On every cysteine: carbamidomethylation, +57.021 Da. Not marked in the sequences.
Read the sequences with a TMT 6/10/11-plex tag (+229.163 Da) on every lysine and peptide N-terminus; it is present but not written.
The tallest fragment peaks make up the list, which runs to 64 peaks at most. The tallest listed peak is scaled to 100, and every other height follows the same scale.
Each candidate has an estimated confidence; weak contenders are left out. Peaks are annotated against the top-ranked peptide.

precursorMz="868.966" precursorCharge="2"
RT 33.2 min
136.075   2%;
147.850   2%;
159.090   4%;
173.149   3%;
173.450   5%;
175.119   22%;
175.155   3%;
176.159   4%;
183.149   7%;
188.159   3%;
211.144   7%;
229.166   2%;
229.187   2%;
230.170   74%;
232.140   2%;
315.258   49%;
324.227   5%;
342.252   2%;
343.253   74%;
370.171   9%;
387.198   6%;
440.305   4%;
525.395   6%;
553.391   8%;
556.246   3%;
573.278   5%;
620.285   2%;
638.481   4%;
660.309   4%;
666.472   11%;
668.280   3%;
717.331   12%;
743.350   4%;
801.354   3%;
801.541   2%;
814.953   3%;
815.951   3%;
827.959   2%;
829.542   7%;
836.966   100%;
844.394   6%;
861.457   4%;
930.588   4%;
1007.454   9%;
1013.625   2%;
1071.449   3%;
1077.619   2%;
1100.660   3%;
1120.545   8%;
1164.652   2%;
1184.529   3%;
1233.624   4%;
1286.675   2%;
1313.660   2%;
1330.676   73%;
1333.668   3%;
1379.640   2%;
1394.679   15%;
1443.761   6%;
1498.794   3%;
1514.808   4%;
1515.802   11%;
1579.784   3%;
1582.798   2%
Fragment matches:
mz,ion
836.97,precursor-CH4SO^2
230.17,intact tag
343.25,b1
1330.68,y11-CH4SO
315.26,a1
175.12,y1
1394.68,y11
666.47,b4
1007.45,y8-CH4SO
370.17,y3-NH3
1120.55,y9-CH4SO
553.39,b3
829.54,b5
387.20,y3
525.40,a3
844.39,y7-CH4SO
324.23,int. PIL
573.28,y4
638.48,a4
440.31,b2
159.09,imm(W)
1233.62,y10-CH4SO
660.31,y5
743.35,y6-CH4SO
930.59,b6
1100.66,b8-CH4SO
1071.45,y8
1184.53,y9
556.25,y4-NH3
801.54,a5
1013.63,b7-CH4SO
136.08,imm(Y)
1164.65,b8
1077.62,b7
Peptide: LPILYTM(ox)SWPDR [near certain, 99%]
Mods: oxidation on M7
Chemical formula: C78[13C]4H126N17[15N]O21S
Calculated mass: 1735.9170 Da
Intensity explained: 83%
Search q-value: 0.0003
Neutral mass: 1735.917 Da
Order not shown by the fragments: P10-D11

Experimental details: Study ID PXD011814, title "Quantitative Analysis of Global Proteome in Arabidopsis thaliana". The biological source of the sample is Arabidopsis thaliana. Recorded for this sample: material: seedling. Digest: trypsin. The fragmentation method was HCD, and the measurements were made on Q Exactive.